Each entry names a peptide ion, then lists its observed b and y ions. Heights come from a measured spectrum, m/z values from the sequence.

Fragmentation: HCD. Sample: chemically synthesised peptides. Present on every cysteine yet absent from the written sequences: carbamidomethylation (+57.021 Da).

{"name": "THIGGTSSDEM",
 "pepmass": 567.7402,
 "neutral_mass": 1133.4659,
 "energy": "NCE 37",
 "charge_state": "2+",
 "mz_values": [150.058, 239.114, 352.198, 409.219, 466.241, 567.289, 654.321, 741.353, 856.380, 985.422],
 "intensity_values": [898, 1000, 690, 96, 169, 309, 65, 43, 510, 159],
 "ann": ["y1", "b2", "b3", "b4", "b5", "b6", "b7", "b8", "b9", "b10"]}

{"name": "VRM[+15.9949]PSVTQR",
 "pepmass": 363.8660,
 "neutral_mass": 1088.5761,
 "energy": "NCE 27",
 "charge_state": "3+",
 "mz_values": [175.119, 202.110, 202.616, 256.177, 294.152, 303.178, 403.212, 404.225, 495.761, 503.294, 587.297, 590.326, 686.365, 687.378],
 "intensity_values": [228, 114, 56, 95, 186, 169, 326, 1000, 72, 662, 169, 92, 70, 32],
 "ann": ["y1", "b3++", "y3++", "b2", "b5++", "y2", "b3", "y3", "y8++", "y4", "b5", "y5", "b6", "y6"]}

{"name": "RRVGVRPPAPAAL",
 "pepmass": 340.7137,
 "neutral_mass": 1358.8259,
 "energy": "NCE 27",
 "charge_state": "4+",
 "mz_values": [132.102, 157.108, 203.139, 274.512, 306.863, 330.542, 362.893, 386.572, 410.251, 446.274, 459.791, 495.309, 543.836, 568.368, 579.354],
 "intensity_values": [303, 17, 49, 12, 13, 169, 502, 1000, 493, 10, 10, 111, 13, 54, 464],
 "ann": ["y1", "b2++", "y2", "b7+++", "b8+++", "b9+++", "b10+++", "b11+++", "b12+++", "y9++", "b8++", "b9++", "b10++", "b5", "b11++"]}

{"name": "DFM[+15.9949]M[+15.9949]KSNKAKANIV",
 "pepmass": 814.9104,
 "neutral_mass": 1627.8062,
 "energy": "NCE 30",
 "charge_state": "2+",
 "mz_values": [231.170, 263.103, 410.138, 544.345, 607.289, 642.807, 683.863, 699.829, 756.371, 757.397, 944.552],
 "intensity_values": [117, 108, 218, 160, 162, 242, 234, 541, 1000, 315, 126],
 "ann": ["y2", "b2", "b3", "y5", "b10++", "b11++", "y12++", "b12++", "b13++", "y13++", "y9"]}

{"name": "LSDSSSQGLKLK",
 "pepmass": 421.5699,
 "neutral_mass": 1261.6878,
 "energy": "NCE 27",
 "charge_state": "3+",
 "mz_values": [147.113, 201.123, 260.197, 279.702, 316.150, 343.732, 387.248, 388.292, 430.764, 474.280, 490.214, 501.376, 531.793, 558.397, 558.798, 575.309, 686.456, 762.326, 773.488, 860.520, 947.552, 1003.505, 1062.579],
 "intensity_values": [204, 185, 135, 13, 13, 22, 60, 105, 124, 392, 10, 29, 471, 256, 11, 1000, 75, 18, 224, 109, 83, 43, 10],
 "ann": ["y1", "b2", "y2", "y5++", "b3", "y6++", "y7++", "y3", "y8++", "y9++", "b5", "y4", "y10++", "y5", "b11++", "y11++", "y6", "b8", "y7", "y8", "y9", "b10", "y10"]}

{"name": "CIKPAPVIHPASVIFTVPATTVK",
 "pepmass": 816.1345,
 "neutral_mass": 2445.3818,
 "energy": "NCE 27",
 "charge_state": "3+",
 "mz_values": [147.113, 246.181, 274.122, 508.789, 592.834, 616.366, 636.350, 685.884, 715.916, 742.426, 784.446, 879.512, 916.019, 939.048, 964.545, 1016.571, 1023.093, 1076.635, 1087.141, 1430.825],
 "intensity_values": [182, 45, 328, 447, 274, 496, 181, 299, 249, 368, 248, 374, 167, 175, 83, 374, 1000, 243, 292, 345],
 "ann": ["y1", "y2", "b2", "b9++", "b11++", "y6", "b12++", "b13++", "y14++", "b14++", "y15++", "b8", "b17++", "y18++", "b18++", "b9", "y20++", "y10", "y21++", "y14"]}

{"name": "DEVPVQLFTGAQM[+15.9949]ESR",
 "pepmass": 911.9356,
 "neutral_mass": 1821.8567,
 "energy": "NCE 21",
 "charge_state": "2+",
 "mz_values": [175.119, 245.077, 262.151, 344.145, 391.194, 441.198, 538.229, 540.266, 642.306, 666.288, 668.325, 737.325, 740.367, 781.409, 789.901, 794.346, 895.394, 928.477, 1029.525, 1042.462, 1086.547, 1155.546, 1157.584, 1283.605, 1285.642, 1382.673, 1432.678, 1479.726, 1561.720],
 "intensity_values": [13, 78, 13, 57, 10, 14, 19, 23, 23, 38, 32, 24, 1000, 84, 81, 92, 106, 44, 33, 128, 6, 65, 15, 45, 5, 5, 2, 64, 1],
 "ann": ["y1", "b2", "y2", "b3", "y3", "b4", "y4", "b5", "y11++", "y5", "b6", "y6", "y13++", "b7", "y14++", "y7", "y8", "b8", "b9", "y9", "b10", "y10", "b11", "y11", "b12", "y12", "b13", "y13", "b14"]}

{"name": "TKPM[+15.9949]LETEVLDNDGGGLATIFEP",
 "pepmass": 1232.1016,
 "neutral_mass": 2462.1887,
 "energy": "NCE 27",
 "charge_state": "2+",
 "mz_values": [116.071, 230.150, 392.182, 587.322, 606.313, 716.365, 817.412, 837.388, 893.930, 929.449, 946.455, 979.972, 1036.514, 1045.523, 1110.049, 1158.608, 1174.570, 1387.677, 1502.704, 1616.747, 1786.853, 1857.890, 1958.938],
 "intensity_values": [483, 597, 302, 195, 195, 295, 280, 668, 461, 1000, 455, 789, 344, 934, 259, 581, 507, 291, 300, 174, 395, 193, 130],
 "ann": ["y1", "b2", "y3", "b5", "y5", "b6", "b7", "b16++", "b17++", "b18++", "b8", "b19++", "b20++", "b9", "b21++", "b10", "b22++", "b12", "b13", "b15", "b17", "b18", "b19"]}